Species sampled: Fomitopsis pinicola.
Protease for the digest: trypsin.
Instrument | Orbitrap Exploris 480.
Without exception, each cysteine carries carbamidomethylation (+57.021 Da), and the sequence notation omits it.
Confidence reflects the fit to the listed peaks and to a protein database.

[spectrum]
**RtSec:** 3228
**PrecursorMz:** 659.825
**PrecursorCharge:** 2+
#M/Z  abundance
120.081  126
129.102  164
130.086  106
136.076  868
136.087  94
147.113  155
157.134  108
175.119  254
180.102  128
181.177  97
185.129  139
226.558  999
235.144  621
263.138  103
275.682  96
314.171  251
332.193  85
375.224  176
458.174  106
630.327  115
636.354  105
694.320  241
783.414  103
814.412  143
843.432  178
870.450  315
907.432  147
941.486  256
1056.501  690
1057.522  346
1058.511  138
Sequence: YVDASFYQVAR (99%)
Modifications: none | Formula: C61H87N15O18 | Theoretical neutral mass: 1317.6354 Da | Intensity explained: 46% | Bonds covered: 6 of 10 | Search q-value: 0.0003 | Stretches of unproven order: Y1-V2, Y7-A10
Matched peaks: 120.08 (imm F), 136.08 (imm Y), 175.12 (y1), 235.14 (a2), 263.14 (b2), 636.35 (y5), 783.41 (y6), 870.45 (y7), 941.49 (y8), 1056.50 (y9)